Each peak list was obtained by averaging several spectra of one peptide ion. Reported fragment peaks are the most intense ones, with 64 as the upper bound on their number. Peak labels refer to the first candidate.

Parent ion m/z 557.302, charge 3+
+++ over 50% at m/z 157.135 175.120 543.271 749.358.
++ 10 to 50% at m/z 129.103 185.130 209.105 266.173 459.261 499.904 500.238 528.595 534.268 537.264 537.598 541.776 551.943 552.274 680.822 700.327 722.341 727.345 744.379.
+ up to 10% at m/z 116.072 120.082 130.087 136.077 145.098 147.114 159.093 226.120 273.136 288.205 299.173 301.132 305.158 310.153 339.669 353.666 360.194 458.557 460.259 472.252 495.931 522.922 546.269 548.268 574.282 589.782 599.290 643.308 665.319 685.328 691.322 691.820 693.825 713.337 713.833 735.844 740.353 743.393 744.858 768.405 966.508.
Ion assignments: y1 147.11, y4 459.26, y5 574.28, y7 744.38, y12^3 472.25, y13^2 743.39, y13^3 495.93, b2 185.13, b6 685.33, y1-H2O 129.10, y1-NH3 130.09, b9-NH3 966.51, a2 157.14, immonium Y 136.08, y4+i 460.26
Match: AIAHYEKLGIDPQSK
Estimated confidence: very likely, 90%
Next best: none in contention
PTMs: none
Calculated monoisotopic mass: 1668.8835 Da
Matched intensity: 24%
From protein: Nicotinate phosphoribosyltransferase (pncB, P18133)

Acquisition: Species: Escherichia coli. The technique used to fragment the peptides was HCD.